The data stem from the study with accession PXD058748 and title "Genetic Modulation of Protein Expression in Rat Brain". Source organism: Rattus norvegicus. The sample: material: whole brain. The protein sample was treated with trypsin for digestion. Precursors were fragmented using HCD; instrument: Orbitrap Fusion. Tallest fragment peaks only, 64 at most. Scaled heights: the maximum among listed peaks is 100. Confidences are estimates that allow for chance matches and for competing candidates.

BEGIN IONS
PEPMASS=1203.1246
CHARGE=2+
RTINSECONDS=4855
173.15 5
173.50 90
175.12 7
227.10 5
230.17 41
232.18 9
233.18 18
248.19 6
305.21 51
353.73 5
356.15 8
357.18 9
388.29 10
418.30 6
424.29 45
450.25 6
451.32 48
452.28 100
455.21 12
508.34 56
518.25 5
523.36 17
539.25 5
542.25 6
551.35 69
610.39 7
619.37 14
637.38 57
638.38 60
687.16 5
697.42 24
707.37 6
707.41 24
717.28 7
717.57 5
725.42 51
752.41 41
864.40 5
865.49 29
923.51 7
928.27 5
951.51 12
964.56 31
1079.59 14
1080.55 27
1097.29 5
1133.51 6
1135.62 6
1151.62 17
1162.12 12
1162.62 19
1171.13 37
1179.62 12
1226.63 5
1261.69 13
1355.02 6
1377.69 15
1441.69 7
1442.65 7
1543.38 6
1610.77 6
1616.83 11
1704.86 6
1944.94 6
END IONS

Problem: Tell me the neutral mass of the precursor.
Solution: Evaluating 2 × (m/z − 1.00728) gives 2404.235 Da.

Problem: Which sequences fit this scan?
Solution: [+304.2071]-FVSSPEEVM[+15.9949]DVIDEGK[+304.2071] (prob. 0.99)

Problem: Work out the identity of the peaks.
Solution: 451.32 is y(1), 508.34 is y(2), 637.38 is y(3), 752.41 is y(4), 865.49 is y(5), 964.56 is y(6), 1079.59 is y(7), 1226.63 is y(8), 452.28 is b(1), 551.35 is b(2), 638.38 is b(3), 725.42 is b(4), 951.51 is b(6), 1080.55 is b(7), 1179.62 is b(8), 1441.69 is b(10), 619.37 is y(3)-H2O, 1162.62 is y(8)-CH4SO, 1261.69 is y(9)-CH4SO, 1616.83 is y(12)-CH4SO, 707.41 is b(4)-H2O, 1377.69 is b(10)-CH4SO, 1704.86 is b(13)-CH4SO, 424.29 is a(1), 523.36 is a(2), 610.39 is a(3), 697.42 is a(4), 923.51 is a(6), 1151.62 is a(8), 1171.13 is parent-CH4SO++, 227.10 is int PE, 356.15 is int PEE, 455.21 is int PEEV, 717.28 is int PEEVM[+15.9949]D, 305.21 is intact tag

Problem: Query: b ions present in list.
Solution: b1, b2, b3, b4, b6, b7, b8 and b10.

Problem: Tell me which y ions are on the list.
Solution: y1, y2, y3, y4, y5, y6, y7 and y8.

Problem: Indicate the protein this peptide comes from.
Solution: Kinesin heavy chain isoform 5C (Kif5c, P56536), residues 173 to 188.

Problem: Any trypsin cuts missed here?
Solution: No.